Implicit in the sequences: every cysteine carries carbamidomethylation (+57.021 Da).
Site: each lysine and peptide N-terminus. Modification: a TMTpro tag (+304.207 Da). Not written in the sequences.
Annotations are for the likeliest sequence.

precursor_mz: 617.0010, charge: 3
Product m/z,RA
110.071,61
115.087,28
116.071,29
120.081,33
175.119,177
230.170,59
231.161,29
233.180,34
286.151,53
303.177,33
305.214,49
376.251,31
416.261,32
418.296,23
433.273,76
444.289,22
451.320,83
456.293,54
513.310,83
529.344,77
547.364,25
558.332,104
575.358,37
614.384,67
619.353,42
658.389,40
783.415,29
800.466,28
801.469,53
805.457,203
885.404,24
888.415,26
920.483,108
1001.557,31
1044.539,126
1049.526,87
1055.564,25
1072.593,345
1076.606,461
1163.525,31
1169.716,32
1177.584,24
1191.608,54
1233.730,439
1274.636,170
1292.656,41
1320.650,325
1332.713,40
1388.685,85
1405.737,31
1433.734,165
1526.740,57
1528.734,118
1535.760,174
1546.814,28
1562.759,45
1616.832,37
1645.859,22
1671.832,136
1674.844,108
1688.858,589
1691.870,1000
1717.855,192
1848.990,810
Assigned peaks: immonium F 120.081, y1 175.119, b1++ 231.161, y2-NH3 286.151, y2 303.177, tag ion 305.214, y3 416.261, y4 529.344, a2 547.364, b2-NH3 558.332, b2 575.358, y5 658.389, b4 800.466, y6 805.457, y7 920.483, b6 1044.539, y8 1049.526, y9 1177.584, b7 1191.608, y10 1274.636, a8 1292.656, b8 1320.650, y11 1388.685, a9 1405.737, b9 1433.734, b10 1546.814, precursor 1848.990
Likeliest peptide: RNPQEDFELIQR
Assignment confidence: 0.99
Modifications: only the fixed ones
Chemical formula: C74[13C]7H130N22[15N]2O25
Monoisotopic mass: 1847.9815 Da
Error: -0.2 ppm
Share of listed intensity explained: 39%
Cleavages seen: 11 of 11
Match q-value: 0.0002
Protein's organism: Rattus norvegicus
Neutral mass: 1847.981 Da
Order taken from the database: none

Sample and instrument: The sample was obtained from Rattus norvegicus. Experimental condition: material: hippocampus; time: aged (70 weeks old at start); tmt mix: ethanol gavage and water gavage rats; fraction: 16. Peptides were generated by digestion with trypsin. The instrument in this experiment was Q Exactive HF.